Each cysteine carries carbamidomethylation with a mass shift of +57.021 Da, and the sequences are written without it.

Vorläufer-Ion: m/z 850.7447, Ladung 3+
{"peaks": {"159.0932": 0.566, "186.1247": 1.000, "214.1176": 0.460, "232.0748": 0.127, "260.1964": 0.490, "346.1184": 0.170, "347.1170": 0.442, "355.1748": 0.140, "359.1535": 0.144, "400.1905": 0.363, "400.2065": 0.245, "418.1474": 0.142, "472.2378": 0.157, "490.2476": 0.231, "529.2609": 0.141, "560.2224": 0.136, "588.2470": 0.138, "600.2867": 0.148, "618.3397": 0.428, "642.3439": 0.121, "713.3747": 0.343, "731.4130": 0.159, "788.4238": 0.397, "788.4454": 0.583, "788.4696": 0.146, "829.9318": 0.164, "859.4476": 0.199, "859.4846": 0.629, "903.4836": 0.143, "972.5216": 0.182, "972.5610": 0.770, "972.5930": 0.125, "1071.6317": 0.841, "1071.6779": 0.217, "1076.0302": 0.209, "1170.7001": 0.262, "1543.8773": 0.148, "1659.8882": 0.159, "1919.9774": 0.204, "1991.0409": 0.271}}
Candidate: NVWCANFN(deam)GGMQVVLAGIKDDLK
Probability: 85%
Other possibilities: NVWCANFNGGMQ(deam)VVLAGIKDDLK (5%)
Same sequence; the site is what is uncertain.
Modified residues: deamidation on N8
Formula: C112H176N30O34S2
Error: -11.1 ppm
Bonds covered: 16 of 22
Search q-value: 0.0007
Neutral mass: 2549.212 Da
Annotation under the best match:
260.1964 → y2
490.2476 → y4
618.3397 → y5
731.4130 → y6
788.4454 → y7
859.4846 → y8
972.5610 → y9
1071.6317 → y10
1170.7001 → y11
1543.8773 → y15
829.9318 → y16 2+
903.4836 → y17 2+
1919.9774 → y18
1991.0409 → y19
1076.0302 → y20 2+
214.1176 → b2
400.1905 → b3
560.2224 → b4
472.2378 → y4-H2O
186.1247 → a2
232.0748 → internal CA
346.1184 → internal CAN
347.1170 → internal WC
359.1535 → internal KDD
159.0932 → imm W

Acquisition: The sample: organism: Helicobacter pylori. Proteins were proteolysed with trypsin.